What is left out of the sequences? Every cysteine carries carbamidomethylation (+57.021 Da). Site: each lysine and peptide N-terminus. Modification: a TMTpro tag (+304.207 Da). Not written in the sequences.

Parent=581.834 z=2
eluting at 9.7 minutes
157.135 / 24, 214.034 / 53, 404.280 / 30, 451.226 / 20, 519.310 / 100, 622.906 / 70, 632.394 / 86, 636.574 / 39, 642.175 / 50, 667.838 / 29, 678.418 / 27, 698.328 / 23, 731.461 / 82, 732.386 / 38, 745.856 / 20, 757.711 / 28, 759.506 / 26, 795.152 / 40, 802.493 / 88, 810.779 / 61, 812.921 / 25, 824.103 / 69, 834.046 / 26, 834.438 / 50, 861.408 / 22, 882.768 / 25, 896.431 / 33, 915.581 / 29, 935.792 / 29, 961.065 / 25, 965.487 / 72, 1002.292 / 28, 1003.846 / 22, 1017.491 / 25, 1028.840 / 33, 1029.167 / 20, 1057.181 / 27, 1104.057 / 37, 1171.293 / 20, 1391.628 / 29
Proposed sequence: VDIVAIND
Est. probability: 98%
Next best: none in contention
Chemical formula: C45[13C]7H88N10[15N]2O17 | Intensity explained: 26% | Protein match: Glyceraldehyde-3-phosphate dehydrogenase (GAPDH, P04406) | Location: 28-35 | Precursor neutral mass: 1161.653 Da | Peptide ends: one end was not made by the enzyme | Order taken from the database: N7-D8
Fragment annotation:
404.280  b1
519.310  b2
632.394  b3
731.461  b4
802.493  b5
915.581  b6

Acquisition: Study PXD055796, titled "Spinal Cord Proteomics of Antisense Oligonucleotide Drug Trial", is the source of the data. Sampled organism(s): Homo sapiens. The sample: run type: fraction series; material: spinal cord tissue; extract: high-pH reversed-phase peptide fraction; fraction: 62. Proteins were cut into peptides with trypsin. Acquired on Orbitrap Astral with HCD.